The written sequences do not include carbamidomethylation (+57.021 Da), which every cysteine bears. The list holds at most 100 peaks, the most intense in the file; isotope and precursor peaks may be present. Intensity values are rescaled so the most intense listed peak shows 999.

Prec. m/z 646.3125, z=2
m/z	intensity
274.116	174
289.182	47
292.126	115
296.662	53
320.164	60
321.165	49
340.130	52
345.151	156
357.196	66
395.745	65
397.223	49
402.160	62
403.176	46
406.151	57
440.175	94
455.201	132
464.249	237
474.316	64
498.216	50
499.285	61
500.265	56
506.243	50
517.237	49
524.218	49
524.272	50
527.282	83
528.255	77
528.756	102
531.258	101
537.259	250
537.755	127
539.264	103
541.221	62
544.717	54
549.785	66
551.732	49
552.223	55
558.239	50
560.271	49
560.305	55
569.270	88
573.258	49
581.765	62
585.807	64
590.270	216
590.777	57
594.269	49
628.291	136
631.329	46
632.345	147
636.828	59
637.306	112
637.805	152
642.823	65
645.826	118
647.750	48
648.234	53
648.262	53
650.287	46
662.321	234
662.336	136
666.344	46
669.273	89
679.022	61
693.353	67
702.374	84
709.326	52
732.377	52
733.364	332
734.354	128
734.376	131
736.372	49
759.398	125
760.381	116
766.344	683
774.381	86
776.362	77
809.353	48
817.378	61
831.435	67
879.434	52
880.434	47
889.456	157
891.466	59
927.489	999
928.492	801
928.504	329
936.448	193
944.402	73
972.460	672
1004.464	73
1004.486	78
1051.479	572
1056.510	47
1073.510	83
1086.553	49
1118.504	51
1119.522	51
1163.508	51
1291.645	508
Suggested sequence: AFTPDEAAAAAEK
Certainty: low
Annotated peaks: {"320.164": "b3", "528.255": "y11-18^2", "528.756": "y11-18^2 M+1", "537.259": "y11^2", "560.305": "y6", "631.329": "y7", "637.306": "prec-18^2", "637.805": "prec-17^2", "760.381": "y8", "972.460": "y10", "1073.510": "y11"}

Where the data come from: The sample is from Caulobacter vibrioides NA1000. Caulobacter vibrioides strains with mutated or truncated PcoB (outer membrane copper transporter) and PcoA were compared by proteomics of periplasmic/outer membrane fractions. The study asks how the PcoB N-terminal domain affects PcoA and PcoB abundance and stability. The sample: strain: NA1000; medium: PYE. Digestion enzyme: trypsin. For these measurements the instrument was timsTOF Pro.